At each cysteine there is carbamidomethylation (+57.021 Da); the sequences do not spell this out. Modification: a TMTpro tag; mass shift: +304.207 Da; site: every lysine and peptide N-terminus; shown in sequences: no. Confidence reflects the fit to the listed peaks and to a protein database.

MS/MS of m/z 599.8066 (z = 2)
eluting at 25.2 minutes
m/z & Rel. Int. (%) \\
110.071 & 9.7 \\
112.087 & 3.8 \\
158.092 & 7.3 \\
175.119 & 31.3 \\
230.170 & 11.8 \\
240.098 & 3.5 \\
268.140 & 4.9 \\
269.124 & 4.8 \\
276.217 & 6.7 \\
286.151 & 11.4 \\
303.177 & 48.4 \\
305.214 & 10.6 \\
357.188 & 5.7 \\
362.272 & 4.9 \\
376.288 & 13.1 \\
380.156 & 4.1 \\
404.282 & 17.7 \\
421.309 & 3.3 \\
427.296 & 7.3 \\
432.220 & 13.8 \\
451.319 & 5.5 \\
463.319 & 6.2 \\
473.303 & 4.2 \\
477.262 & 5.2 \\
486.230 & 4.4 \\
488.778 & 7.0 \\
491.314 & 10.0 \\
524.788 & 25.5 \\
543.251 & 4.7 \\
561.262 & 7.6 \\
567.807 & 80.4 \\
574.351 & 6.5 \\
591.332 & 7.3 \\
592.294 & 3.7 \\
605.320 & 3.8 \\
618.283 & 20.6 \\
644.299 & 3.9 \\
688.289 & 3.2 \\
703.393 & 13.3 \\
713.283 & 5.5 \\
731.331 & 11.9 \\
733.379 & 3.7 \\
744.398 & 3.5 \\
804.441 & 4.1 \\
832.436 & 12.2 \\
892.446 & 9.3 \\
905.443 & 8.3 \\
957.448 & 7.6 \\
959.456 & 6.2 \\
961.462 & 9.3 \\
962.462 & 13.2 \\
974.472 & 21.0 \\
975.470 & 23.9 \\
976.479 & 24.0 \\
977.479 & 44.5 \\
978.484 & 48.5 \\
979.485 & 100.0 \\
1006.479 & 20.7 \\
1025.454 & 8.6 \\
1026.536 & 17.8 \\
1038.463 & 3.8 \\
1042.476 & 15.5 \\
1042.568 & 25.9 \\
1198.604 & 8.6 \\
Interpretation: VSM[Oxidation]EEQR (prob. 99%)
Chemical formula: C42[13C]7H84N12[15N]2O18S; Calculated monoisotopic mass: 1197.5984 Da; Precursor mass error: +0.2 ppm; Species: Mus musculus; Measured neutral mass: 1197.599 Da; Residues whose order the peaks leave open: none
Marked peaks:
567.81: parent-CH4SO^2
303.18: y2
175.12: y1
1006.48: b6-H2O
404.28: b1
432.22: y3
703.39: b4-CH4SO
376.29: a1
832.44: b5-CH4SO
731.33: y6-CH4SO
286.15: y2-NH3
305.21: whole tag
491.31: b2
1198.60: parent
561.26: y4
158.09: y1-NH3
574.35: b3-CH4SO
463.32: a2
543.25: y4-H2O
473.30: b2-H2O
644.30: y5-CH4SO
112.09: immonium R-NH3

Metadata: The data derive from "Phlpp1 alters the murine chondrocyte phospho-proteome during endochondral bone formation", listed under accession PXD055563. The sample was sourced from Mus musculus. Conditions of this sample: material: chondrocytes; extract: total protein (unenriched); fraction: 02. Digestion protease: trypsin. The spectra were recorded on Orbitrap Fusion Lumos.